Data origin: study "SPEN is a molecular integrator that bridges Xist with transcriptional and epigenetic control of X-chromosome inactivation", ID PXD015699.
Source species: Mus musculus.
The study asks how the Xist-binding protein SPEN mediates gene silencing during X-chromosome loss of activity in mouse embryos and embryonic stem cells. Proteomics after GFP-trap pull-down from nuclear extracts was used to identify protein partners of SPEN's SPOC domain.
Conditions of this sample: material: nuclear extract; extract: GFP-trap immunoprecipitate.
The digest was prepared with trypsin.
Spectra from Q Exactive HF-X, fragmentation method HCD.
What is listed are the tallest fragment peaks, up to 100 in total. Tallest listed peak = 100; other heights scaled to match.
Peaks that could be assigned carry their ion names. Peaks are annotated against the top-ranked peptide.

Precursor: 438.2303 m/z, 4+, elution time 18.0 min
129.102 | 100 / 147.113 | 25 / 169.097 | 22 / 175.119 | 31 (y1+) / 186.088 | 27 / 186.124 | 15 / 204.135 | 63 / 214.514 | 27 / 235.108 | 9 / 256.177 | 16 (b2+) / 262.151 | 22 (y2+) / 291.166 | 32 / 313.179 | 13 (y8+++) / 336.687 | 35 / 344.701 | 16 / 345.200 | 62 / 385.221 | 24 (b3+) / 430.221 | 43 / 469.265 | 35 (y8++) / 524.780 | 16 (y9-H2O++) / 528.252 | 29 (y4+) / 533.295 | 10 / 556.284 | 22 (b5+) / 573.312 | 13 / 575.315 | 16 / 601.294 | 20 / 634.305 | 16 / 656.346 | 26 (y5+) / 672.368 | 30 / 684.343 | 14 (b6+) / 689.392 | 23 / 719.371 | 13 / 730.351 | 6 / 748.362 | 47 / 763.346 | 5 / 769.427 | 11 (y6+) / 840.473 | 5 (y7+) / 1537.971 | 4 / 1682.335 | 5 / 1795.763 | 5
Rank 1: RVENGQEPAIKHESR - near certain
PTMs: none
Formula: C72H120N26O25
Precursor mass error: +0.2 ppm
Explained intensity: 28%
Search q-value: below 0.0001
Source protein: Double-stranded RNA-specific adenosine deaminase (Adar, Q99MU3)
Protein positions: 361-375
Residues the ladder does not order: R1-V2, N4-G5, H12-E13